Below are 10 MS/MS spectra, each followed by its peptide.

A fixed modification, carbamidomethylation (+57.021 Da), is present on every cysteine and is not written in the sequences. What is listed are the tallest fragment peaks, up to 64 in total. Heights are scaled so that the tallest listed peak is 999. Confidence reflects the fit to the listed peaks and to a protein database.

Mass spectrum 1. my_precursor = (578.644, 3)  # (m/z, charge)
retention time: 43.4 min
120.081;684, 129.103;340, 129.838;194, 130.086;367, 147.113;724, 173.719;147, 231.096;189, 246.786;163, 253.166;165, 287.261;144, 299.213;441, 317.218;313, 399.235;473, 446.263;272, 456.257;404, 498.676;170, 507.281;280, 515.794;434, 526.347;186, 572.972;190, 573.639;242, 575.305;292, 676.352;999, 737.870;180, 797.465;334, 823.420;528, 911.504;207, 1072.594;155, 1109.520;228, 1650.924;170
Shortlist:
  LRKQVGDNFTEEGLK - firm
Mods: none; Protein's organism: Trichoplusia ni
Explained peaks: 120.08 imm. F; 129.10 y1-H2O; 130.09 y1-NH3; 147.11 y1; 231.10 TE internal; 253.17 b2-NH3; 317.22 y3; 399.24 b7++; 446.26 y4; 456.26 b8++; 526.35 b4; 572.97 p-NH3+++; 575.31 y5; 676.35 y6; 737.87 b13++; 797.47 b7; 823.42 y7; 911.50 b8; 1109.52 y10

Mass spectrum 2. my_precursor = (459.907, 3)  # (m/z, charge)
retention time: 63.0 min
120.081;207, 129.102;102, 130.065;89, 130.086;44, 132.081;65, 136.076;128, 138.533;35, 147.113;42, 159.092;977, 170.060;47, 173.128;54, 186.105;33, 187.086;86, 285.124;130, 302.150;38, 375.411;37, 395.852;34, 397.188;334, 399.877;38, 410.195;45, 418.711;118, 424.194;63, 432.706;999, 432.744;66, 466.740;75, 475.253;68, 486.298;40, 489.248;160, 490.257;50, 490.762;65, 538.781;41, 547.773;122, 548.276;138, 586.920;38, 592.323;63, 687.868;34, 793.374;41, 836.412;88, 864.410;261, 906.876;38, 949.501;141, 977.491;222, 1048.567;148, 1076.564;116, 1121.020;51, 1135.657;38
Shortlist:
  AHRGQENALVWP - good
Mods: none; Protein's organism: Trichoplusia ni
Explained peaks: 159.09 imm. W; 302.15 y2; 397.19 b7++; 424.19 b8-NH3++; 432.71 b8++; 489.25 b9++; 538.78 b10++; 793.37 b7; 836.41 a8; 864.41 b8; 949.50 a9; 977.49 b9; 1048.57 a10; 1076.56 b10

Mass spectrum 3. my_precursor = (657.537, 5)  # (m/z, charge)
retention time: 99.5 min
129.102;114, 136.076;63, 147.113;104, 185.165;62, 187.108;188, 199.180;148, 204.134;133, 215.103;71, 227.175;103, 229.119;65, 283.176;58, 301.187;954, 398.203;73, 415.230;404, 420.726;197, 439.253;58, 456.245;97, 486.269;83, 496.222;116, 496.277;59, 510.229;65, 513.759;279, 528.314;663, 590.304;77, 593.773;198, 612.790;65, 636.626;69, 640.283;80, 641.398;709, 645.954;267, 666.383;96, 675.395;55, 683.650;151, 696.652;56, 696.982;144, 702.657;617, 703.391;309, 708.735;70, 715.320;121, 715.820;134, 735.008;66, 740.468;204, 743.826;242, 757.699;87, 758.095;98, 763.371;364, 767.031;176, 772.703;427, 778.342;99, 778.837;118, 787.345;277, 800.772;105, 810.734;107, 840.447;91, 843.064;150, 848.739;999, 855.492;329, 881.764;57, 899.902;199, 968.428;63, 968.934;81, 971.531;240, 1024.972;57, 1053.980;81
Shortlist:
  RGAAAYIHADCENGSPQHLGPLLDVLLNPGK - firm
Mods: only the fixed ones; Protein's organism: Trichoplusia ni
Explained peaks: 129.10 y1-H2O; 136.08 imm. Y; 147.11 y1; 187.11 y2-NH3; 199.18 LL-CO internal; 204.13 y2; 215.10 DV internal; 227.18 LL internal; 229.12 LD internal; 283.18 y3-H2O; 301.19 y3; 398.20 y4-NH3; 415.23 y4; 420.73 b8++; 439.25 PLLD internal; 456.25 b9++; 496.22 b14+++; 513.76 b10++; 528.31 y5; 590.30 b6; 593.77 b11++; 641.40 y6; 645.95 b18+++; 675.40 a7; 683.65 b19+++; 702.66 b20+++; 703.39 b7; 715.32 b13++; 715.82 b13++ isotope; 735.01 b21+++; 740.47 y7; 743.83 b14++; 772.70 b22+++; 778.34 b15-H2O++; 778.84 b15-NH3++; 787.35 b15++; 840.45 b8; 848.74 b24+++; 855.49 y8; 881.76 b25+++; 899.90 b17++; 968.43 b18++; 968.93 b18++ isotope; 1024.97 b19++

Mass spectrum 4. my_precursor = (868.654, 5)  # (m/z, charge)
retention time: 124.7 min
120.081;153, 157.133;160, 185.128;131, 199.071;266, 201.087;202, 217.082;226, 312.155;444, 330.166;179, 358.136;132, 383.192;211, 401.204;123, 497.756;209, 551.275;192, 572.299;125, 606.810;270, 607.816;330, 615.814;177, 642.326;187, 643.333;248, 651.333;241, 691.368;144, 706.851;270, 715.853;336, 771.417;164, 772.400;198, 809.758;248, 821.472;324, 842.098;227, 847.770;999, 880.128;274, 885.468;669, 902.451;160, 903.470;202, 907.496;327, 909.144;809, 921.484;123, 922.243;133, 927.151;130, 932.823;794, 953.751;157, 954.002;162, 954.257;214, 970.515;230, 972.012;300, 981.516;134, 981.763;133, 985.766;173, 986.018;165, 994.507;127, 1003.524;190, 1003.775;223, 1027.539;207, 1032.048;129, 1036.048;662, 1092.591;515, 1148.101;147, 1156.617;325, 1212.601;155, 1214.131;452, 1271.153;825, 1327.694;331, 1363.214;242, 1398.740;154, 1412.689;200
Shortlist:
  ESLAQQQARFAAELAALNDQLQEGDALRNVLNRELQTSK - good
Mods: none; Protein's organism: Trichoplusia ni
Explained peaks: 120.08 imm. F; 157.13 LA-CO internal; 185.13 LA internal; 199.07 b2-H2O; 201.09 AE internal; 217.08 b2; 312.16 b3-H2O; 330.17 b3; 358.14 NDQ internal; 383.19 b4-H2O; 401.20 b4; 497.76 b9-H2O++; 606.81 b11-H2O++; 615.81 b11++; 642.33 b12-H2O++; 651.33 b12++; 706.85 b13-H2O++; 715.85 b13++; 771.42 y20+++; 772.40 b14++; 809.76 y21+++; 821.47 y14++; 847.77 y22+++; 885.47 y23+++; 907.50 y16++; 909.14 y24+++; 932.82 y25+++; 970.52 y26+++; 972.01 y17++; 994.51 b9-H2O; 1027.54 y18-NH3++; 1036.05 y18++; 1092.59 y19++; 1148.10 y20-NH3++; 1156.62 y20++; 1212.60 b11-H2O; 1214.13 y21++; 1271.15 y22++; 1327.69 y23++; 1363.21 y24++; 1398.74 y25++; 1412.69 b13-H2O

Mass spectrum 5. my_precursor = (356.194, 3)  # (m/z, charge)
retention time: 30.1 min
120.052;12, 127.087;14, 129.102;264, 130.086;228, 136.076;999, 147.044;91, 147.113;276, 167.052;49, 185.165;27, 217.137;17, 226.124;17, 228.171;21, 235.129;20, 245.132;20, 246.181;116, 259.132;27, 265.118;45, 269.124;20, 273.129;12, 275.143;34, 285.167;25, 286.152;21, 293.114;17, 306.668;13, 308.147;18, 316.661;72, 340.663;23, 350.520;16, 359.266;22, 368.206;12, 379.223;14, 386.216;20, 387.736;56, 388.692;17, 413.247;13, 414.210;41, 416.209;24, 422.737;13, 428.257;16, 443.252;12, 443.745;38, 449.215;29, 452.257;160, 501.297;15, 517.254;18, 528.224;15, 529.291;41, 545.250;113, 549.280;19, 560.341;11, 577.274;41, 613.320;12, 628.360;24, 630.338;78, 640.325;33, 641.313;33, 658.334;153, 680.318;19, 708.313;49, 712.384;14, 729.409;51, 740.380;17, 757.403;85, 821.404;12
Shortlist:
  YERQMIVK - firm
Mods: none; Protein's organism: Trichoplusia ni
Explained peaks: 129.10 y1-H2O; 130.09 y1-NH3; 136.08 imm. Y; 147.11 y1; 217.14 MI-CO internal; 228.17 y2-H2O; 245.13 MI internal; 246.18 y2; 265.12 a2; 285.17 RQ internal; 286.15 ER internal; 293.11 b2; 350.52 p-NH3+++; 359.27 y3; 379.22 y6-NH3++; 387.74 y6++; 414.21 ERQ internal; 416.21 RQM internal; 443.25 y7-H2O++; 443.75 y7-NH3++; 449.22 b3; 452.26 y7++; 529.29 RQMI internal; 545.25 ERQM internal; 549.28 a4; 577.27 b4; 680.32 a5; 708.31 b5; 821.40 b6

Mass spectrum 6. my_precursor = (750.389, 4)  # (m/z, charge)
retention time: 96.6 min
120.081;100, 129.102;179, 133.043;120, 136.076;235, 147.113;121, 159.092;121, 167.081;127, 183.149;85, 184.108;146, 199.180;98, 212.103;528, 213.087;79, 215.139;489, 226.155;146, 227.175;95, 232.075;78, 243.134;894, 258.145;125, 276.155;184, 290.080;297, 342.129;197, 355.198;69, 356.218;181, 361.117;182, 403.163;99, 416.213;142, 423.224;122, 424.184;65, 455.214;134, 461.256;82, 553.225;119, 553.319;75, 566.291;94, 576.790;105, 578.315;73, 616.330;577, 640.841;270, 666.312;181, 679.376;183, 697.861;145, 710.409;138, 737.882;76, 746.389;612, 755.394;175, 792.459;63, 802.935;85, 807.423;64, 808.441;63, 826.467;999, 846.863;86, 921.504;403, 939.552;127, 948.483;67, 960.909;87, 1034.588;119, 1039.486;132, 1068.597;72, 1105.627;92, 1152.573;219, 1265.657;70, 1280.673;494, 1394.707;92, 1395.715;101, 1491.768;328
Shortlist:
  IELPKEPNIACEIPNPDEIPLPKDEK - firm
Mods: only the fixed ones; Protein's organism: Trichoplusia ni
Explained peaks: 129.10 y1-H2O; 133.04 imm. C(cam); 147.11 y1; 184.11 PN-CO internal; 212.10 PN internal; 213.09 PD internal; 215.14 a2; 226.16 PK internal; 232.08 AC internal; 243.13 b2; 258.15 y2-H2O; 276.16 y2; 290.08 CE internal; 342.13 PDE internal; 355.20 PKE internal; 356.22 b3; 361.12 ACE internal; 403.16 CEI internal; 424.18 PNPD internal; 455.21 PDEI internal; 461.26 b8++; 553.23 PNPDE internal; 553.32 b10++; 566.29 PKEPN internal; 616.33 y5; 640.84 y11++; 666.31 PNPDEI internal; 679.38 PKEPNI internal; 710.41 b6; 737.88 y13-NH3++; 746.39 y13++; 826.47 y7; 921.50 b8; 939.55 y8; 1034.59 b9; 1068.60 y9; 1105.63 b10; 1265.66 b11; 1280.67 y11; 1394.71 b12; 1395.72 b12 isotope; 1491.77 y13

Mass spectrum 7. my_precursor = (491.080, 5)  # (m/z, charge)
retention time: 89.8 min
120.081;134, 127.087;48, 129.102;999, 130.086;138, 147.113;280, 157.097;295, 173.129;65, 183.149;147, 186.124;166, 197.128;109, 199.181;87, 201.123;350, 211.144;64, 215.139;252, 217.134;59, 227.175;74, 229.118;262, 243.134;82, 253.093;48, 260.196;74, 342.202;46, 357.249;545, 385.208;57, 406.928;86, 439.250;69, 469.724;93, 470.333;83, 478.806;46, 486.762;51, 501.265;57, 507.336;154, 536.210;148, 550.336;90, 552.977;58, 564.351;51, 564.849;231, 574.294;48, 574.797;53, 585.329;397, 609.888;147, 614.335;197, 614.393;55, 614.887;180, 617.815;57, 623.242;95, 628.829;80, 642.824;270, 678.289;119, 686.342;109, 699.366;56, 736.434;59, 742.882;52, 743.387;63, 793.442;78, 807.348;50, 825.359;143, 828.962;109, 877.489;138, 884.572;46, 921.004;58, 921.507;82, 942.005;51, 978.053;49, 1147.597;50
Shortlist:
  GVVEILSPADHDIRTLQHIPLK - firm
Mods: none; Protein's organism: Trichoplusia ni
Explained peaks: 129.10 a2; 130.09 y1-NH3; 147.11 y1; 157.10 b2; 173.13 LS-CO internal; 183.15 IP-CO internal; 197.13 TL-H2O internal; 199.18 IL-CO internal; 201.12 LS internal; 211.14 IP internal; 215.14 TL internal; 227.18 IL internal; 229.12 VE internal; 243.13 EI internal; 253.09 DH internal; 260.20 y2; 342.20 VEI internal; 357.25 y3; 385.21 b4; 406.93 y10+++; 470.33 y4; 536.21 PADHD internal; 552.98 y14+++; 585.33 y15+++; 609.89 y10++; 614.34 y16+++; 743.39 b14-NH3++; 793.44 y13++; 828.96 y14++; 877.49 y15++; 921.00 y16++; 921.51 y16++ isotope

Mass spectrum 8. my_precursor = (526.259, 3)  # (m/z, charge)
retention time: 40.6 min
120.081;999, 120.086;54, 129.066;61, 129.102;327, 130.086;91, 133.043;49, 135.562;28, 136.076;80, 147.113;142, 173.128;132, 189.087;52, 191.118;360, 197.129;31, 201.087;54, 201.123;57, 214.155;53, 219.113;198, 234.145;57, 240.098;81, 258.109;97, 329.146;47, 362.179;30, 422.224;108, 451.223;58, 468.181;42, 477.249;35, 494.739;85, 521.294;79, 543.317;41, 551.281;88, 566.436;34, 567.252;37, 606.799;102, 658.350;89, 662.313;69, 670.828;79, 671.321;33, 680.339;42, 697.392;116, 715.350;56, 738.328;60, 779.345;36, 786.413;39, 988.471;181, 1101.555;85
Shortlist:
  FAEQLSDQHVSTSK - firm
Mods: none; Protein's organism: Trichoplusia ni
Explained peaks: 120.08 imm. F; 129.10 y1-H2O; 130.09 y1-NH3; 147.11 y1; 173.13 LS-CO internal; 189.09 ST internal; 191.12 a2; 201.09 AE internal; 201.12 LS internal; 219.11 b2; 234.15 y2; 240.10 EQ-H2O internal; 258.11 EQ internal; 329.15 AEQ internal; 422.22 y4; 451.22 y8++; 468.18 SDQH internal; 494.74 y9++; 521.29 y5; 551.28 y10++; 606.80 y11-NH3++; 658.35 y6; 670.83 y12-H2O++; 671.32 y12-NH3++; 715.35 y13++; 786.41 y7; 988.47 y9; 1101.56 y10

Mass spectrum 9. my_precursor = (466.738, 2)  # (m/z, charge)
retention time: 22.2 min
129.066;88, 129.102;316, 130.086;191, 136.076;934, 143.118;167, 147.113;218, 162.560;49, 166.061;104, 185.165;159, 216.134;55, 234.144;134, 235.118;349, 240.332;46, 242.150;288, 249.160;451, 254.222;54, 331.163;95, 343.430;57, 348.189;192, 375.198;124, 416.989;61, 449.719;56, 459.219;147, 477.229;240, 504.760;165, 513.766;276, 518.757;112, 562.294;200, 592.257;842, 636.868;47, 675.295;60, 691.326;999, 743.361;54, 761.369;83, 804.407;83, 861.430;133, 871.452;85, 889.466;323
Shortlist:
  AGIVDENSK - firm
Mods: none; Protein's organism: Trichoplusia ni
Explained peaks: 129.07 b2; 129.10 y1-H2O; 130.09 y1-NH3; 147.11 y1; 216.13 y2-H2O; 234.14 y2; 242.15 b3; 331.16 y3-NH3; 348.19 y3; 459.22 y4-H2O; 477.23 y4; 592.26 y5; 691.33 y6; 804.41 y7; 861.43 y8

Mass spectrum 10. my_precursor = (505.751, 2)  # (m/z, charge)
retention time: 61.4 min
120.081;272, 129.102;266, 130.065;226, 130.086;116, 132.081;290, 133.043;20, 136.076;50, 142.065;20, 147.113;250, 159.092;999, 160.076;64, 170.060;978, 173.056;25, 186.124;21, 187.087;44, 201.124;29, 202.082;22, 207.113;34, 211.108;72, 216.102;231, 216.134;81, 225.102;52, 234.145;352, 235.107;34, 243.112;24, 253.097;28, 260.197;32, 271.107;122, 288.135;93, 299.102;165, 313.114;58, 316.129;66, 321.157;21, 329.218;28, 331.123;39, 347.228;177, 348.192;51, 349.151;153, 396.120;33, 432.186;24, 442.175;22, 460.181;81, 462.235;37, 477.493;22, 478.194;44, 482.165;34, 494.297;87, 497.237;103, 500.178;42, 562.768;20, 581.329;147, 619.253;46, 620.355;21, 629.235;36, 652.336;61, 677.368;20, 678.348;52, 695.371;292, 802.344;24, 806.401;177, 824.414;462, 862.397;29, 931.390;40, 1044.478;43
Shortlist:
  WENSFLSK - firm
Mods: none; Protein's organism: Trichoplusia ni
Explained peaks: 120.08 imm. F; 129.10 y1-H2O; 130.09 y1-NH3; 147.11 y1; 159.09 imm. W; 201.12 LS internal; 202.08 NS internal; 207.11 SF-CO internal; 216.13 y2-H2O; 234.15 y2; 235.11 SF internal; 288.14 a2; 313.11 ENS-H2O internal; 316.13 b2; 329.22 y3-H2O; 331.12 ENS internal; 347.23 y3; 348.19 y6++; 349.15 NSF internal; 462.24 NSFL internal; 478.19 ENSF internal; 494.30 y4; 497.24 p-NH3++; 500.18 b4-NH3; 581.33 y5; 677.37 y6-H2O; 678.35 y6-NH3; 695.37 y6; 806.40 y7-H2O; 824.41 y7

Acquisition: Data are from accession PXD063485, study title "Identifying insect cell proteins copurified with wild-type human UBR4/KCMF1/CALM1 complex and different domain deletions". Species sampled: Trichoplusia ni. Sample details: strain: High Five cells; material: purified recombinant human UBR4/KCMF1/CALM1 complex with copurified insect proteins; extract: HisTrap affinity and size-exclusion purification. The proteins underwent trypsin digestion. The peptide ions were fragmented by HCD; the mass spectrometer was Orbitrap Exploris 480.